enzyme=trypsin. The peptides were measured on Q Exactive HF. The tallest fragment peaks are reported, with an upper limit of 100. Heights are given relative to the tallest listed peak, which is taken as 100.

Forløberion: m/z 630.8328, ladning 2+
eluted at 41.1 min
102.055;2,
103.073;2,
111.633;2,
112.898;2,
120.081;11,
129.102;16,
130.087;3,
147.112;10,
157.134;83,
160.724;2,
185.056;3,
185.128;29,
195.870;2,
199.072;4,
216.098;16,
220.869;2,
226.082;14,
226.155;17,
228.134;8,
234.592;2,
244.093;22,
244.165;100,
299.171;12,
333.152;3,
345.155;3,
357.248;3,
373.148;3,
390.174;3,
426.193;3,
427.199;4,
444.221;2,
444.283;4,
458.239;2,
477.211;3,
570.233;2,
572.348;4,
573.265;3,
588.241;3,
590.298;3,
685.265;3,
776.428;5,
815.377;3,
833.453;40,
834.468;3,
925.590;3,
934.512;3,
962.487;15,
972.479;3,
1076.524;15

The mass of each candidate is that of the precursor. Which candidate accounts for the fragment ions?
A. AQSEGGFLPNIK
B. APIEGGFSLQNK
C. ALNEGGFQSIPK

Selected: C, ALNEGGFQSIPK. The matched b and y ions number 1 for A, 1 for B and 11 for C.

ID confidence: 99%
Ion assignments:
immonium E 102.055
immonium F 120.081
y1-H2O 129.102
y1-NH3 130.087
y1 147.112
a2 157.134
b2 185.128
int QS 216.098
int NE-H2O 226.082
y2-H2O 226.155
int LN 228.134
int NE 244.093
y2 244.165
b3 299.171
int GFQ 333.152
y3 357.248
int GGFQ 390.174
y4 444.283
y5 572.348
y7 776.428
y8 833.453
y9 962.487
y10 1076.524